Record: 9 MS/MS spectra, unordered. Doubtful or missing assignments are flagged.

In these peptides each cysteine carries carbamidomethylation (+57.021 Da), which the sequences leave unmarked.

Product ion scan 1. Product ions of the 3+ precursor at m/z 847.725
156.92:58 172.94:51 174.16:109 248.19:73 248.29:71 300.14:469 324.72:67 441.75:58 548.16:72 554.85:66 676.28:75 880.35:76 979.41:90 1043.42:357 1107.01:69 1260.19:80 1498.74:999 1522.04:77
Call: REM(+15.99)QDFGYPPNFPEDVVEEVK (uncertain)
Labelled peaks: y13 = 1498.74 | b8 = 1043.42 | b7 = 880.35 | b5 = 676.28

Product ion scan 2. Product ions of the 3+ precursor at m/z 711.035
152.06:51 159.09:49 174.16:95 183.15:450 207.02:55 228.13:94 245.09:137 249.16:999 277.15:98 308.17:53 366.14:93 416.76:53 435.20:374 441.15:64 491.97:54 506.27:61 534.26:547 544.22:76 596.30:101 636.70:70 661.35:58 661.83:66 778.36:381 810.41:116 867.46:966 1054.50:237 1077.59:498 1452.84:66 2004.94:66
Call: YIPEHAVPM(+15.99)PISALFNSTK (probable)
Labelled peaks: a2 = 249.16 | y8 = 867.46 | int(PEHAV) = 534.26 | y10 = 1077.59 | int(PEHA) = 435.20 | b9 = 1054.50 | int(PM(+15.99)) = 245.09 | b7 = 810.41 | y5 = 596.30 | b2 = 277.15 | y12²⁺ = 661.35 | int(HAV) = 308.17 | y3-H2O²⁺ = 159.09

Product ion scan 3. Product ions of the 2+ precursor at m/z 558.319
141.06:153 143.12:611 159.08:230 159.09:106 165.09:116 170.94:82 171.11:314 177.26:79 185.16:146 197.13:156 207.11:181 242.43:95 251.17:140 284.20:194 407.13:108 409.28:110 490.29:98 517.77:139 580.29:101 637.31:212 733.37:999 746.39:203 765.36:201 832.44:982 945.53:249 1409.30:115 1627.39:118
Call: GLLVDQTIEK (probable)
Labelled peaks: y6 = 733.37 | y7 = 832.44 | a2 = 143.12 | b2 = 171.11 | y8 = 945.53 | b3 = 284.20 | y4 = 490.29

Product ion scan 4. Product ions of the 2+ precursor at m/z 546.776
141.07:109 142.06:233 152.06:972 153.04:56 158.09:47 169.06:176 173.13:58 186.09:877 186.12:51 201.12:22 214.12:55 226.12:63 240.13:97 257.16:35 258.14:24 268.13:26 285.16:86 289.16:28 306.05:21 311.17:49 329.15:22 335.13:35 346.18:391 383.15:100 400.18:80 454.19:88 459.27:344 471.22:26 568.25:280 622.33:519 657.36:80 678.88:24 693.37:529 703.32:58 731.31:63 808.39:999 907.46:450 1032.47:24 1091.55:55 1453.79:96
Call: ANVDAYLGGGR (secure)
Labelled peaks: y8 = 808.39 | b2 = 186.09 | y7 = 693.37 | y6 = 622.33 | y9 = 907.46 | y4 = 346.18 | y5 = 459.27 | b2-NH3 = 169.06 | b4-NH3 = 383.15 | b5-NH3 = 454.19 | b3 = 285.16 | b4 = 400.18 | int(NV) = 214.12 | int(NV-CO) = 186.12 | a2 = 158.09 | a3 = 257.16 | y3 = 289.16 | b3-NH3 = 268.13 | b5 = 471.22 | int(NVD) = 329.15

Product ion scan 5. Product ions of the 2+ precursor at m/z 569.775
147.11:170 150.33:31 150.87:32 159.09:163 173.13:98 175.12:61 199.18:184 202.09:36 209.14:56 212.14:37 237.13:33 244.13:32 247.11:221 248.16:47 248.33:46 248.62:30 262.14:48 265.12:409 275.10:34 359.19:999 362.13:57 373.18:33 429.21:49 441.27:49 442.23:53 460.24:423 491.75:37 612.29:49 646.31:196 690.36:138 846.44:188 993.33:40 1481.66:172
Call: EYSLWTPDK (secure)
Labelled peaks: y3 = 359.19 | y4 = 460.24 | a2 = 265.12 | y5 = 646.31 | y7 = 846.44 | y1 = 147.11 | imm. W = 159.09 | b3-H2O = 362.13 | y4-H2O = 442.23 | y2 = 262.14 | b2-H2O = 275.10 | y2-H2O = 244.13

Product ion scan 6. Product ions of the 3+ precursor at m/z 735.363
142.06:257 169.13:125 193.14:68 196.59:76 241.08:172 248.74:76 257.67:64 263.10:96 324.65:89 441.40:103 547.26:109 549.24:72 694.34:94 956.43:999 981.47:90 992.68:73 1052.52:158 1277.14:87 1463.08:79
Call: RFQDFFDPVANTIDDIYK (probable)
Labelled peaks: b7 = 956.43 | y9 = 1052.52 | b4 = 547.26 | int(DF) = 263.10 | b5 = 694.34 | y8 = 981.47

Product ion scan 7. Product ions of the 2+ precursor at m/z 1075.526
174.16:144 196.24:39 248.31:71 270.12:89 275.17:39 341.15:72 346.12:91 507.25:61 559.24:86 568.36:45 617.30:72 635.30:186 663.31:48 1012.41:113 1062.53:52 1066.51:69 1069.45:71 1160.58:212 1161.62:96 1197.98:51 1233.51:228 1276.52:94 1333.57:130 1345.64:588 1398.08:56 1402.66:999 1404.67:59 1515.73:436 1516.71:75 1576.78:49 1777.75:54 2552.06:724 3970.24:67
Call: IEQTYLGPADSQLAQEMQK (probable)
Labelled peaks: y13 = 1402.66 | y12 = 1345.64 | y14 = 1515.73 | b5 = 635.30 | b5-H2O = 617.30 | parent-H2O²⁺ = 1066.51 | y9 = 1062.53 | y5 = 663.31 | y2 = 275.17

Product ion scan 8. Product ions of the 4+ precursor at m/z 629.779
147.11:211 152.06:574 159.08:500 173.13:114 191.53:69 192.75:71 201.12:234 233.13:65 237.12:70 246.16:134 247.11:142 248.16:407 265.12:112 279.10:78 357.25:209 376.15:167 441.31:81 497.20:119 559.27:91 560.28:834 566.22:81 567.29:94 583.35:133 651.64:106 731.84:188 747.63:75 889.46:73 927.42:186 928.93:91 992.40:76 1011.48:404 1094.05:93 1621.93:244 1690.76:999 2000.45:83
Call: SAEYDPYDLDTEMEHHPEPLK (probable)
Labelled peaks: y14 = 1690.76 | b2 = 159.08 | y1 = 147.11 | y3 = 357.25 | y12²⁺ = 731.84 | y15²⁺ = 927.42 | int(YDP) = 376.15 | y5 = 583.35 | y9²⁺ = 559.27 | b5 = 566.22

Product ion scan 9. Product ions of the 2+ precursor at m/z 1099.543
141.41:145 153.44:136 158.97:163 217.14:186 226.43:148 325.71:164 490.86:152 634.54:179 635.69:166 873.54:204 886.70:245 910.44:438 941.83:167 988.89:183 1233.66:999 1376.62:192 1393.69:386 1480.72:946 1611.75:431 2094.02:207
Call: LMLTQMSCPILGDTIYWR (probable)
Labelled peaks: y10 = 1233.66 | y12 = 1480.72 | y7 = 910.44 | y13 = 1611.75 | y11 = 1393.69 | a2 = 217.14

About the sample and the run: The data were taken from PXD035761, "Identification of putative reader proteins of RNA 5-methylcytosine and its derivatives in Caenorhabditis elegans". Biological source: Caenorhabditis elegans. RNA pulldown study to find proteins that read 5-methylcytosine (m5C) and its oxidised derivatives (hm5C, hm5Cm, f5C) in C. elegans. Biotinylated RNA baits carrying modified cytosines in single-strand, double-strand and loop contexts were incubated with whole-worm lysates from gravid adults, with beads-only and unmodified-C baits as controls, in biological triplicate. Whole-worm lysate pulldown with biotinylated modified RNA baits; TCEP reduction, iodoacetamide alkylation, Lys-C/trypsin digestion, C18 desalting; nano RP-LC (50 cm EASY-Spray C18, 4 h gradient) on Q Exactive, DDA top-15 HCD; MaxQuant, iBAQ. Peptides were generated by digestion with trypsin. The spectra were recorded on Q Exactive. These are deconvoluted peaks, so an ion of higher charge, the precursor included, can appear at its 1+ m/z.